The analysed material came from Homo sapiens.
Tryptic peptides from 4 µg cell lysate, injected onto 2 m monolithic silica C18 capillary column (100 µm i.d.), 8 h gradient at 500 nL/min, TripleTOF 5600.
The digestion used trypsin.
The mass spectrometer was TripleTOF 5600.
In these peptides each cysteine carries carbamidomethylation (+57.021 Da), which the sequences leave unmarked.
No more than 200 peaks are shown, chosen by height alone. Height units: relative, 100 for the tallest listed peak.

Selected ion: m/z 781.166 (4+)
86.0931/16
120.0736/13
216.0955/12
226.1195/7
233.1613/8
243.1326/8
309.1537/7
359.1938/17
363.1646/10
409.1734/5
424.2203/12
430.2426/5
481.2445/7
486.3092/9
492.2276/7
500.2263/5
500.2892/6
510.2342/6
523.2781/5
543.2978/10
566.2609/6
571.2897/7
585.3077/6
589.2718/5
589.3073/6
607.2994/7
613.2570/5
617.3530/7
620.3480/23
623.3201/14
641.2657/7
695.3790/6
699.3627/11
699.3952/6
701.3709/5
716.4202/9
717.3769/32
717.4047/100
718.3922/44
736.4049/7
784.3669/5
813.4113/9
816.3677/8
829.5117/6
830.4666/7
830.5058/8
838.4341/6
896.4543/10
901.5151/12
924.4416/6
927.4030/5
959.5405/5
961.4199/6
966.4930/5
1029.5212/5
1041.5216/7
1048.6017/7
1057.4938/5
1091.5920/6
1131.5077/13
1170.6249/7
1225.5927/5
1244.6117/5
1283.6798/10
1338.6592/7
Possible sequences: {"TNFFLLLQAVNSHCFPAFLAIPPTQFK": "fairly confident, 90%"}
PTMs: only the fixed ones; Formula: C150H221N35O36S; Calculated monoisotopic mass: 3120.6259 Da; Matched intensity: 46%; Source protein: Exportin-1 (XPO1, O14980); Species: Homo sapiens; Neutral mass: 3120.635 Da; Order not fixed by the main ion series: T1-N2, L7-A9, V10-L19, T24-K27
Peak identities:
- y4, 523.2781
- y5, 620.3480
- y6, 717.4047
- y6++, 359.1938
- y7, 830.4666
- y8, 901.5151
- b2, 216.0955
- b3, 363.1646
- b4, 510.2342
- b5, 623.3201
- b6, 736.4049
- b9, 1048.6017
- y6-H2O, 699.3952
- b4-H2O, 492.2276
- b6-H2O, 718.3922
- b8-H2O, 959.5405
- int PPTQ, 424.2203
- int PAFLA, 500.2892
- int PPTQF, 571.2897